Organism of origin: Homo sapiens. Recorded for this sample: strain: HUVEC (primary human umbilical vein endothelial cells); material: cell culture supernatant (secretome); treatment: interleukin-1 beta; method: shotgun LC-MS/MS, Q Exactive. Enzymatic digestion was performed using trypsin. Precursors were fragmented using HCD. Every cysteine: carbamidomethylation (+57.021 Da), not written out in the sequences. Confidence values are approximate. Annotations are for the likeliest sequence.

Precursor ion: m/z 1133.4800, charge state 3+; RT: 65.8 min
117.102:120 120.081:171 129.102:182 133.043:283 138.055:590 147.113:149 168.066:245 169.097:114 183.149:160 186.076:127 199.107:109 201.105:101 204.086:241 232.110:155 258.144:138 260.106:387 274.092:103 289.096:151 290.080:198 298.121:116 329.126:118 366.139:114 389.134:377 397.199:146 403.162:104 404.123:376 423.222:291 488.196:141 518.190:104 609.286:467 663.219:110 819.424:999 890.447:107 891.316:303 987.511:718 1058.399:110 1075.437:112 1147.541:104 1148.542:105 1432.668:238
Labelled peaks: y1 +K = 147.113; y3 +FE = 423.222; y5 +GE = 609.286; y7 +PI = 819.424; y9 +PA = 987.511; y10 +C = 1147.541; y13 +PTS = 1432.668; b2 +VC = 260.106; b9 = 1075.437; y1-H2O = 129.102; y2-H2O = 258.144; b9-NH3 = 1058.399; a2 = 232.110; int. PA = 169.097; int. TP = 199.107; int. CQ = 289.096; int. CE = 290.080; int. CPA = 329.126; int. CEL = 403.162; int. CQD = 404.123; int. PMCV = 488.196; int. CELD = 518.190; Imm-F = 120.081; Imm-C(cam) = 133.043; y10 isotope = 1148.542
Call: VCELDENNTPMCVCQDPTSCPAPIGEFEK via the M+1 peak, 0.90
PTMs: only the fixed ones
Monoisotopic mass: 3396.4077 Da
Explained intensity: 67%
Bond coverage: 9 of 28
From protein: SPARC (SPARC, P09486)
Species: Homo sapiens
Observed mass: 3397.418 Da (M+1 peak)
Residues the ladder does not order: V1-C2, E3-T9, P10-D16, P17-S19, P21-A22, P23-I24, G25-E26, F27-E28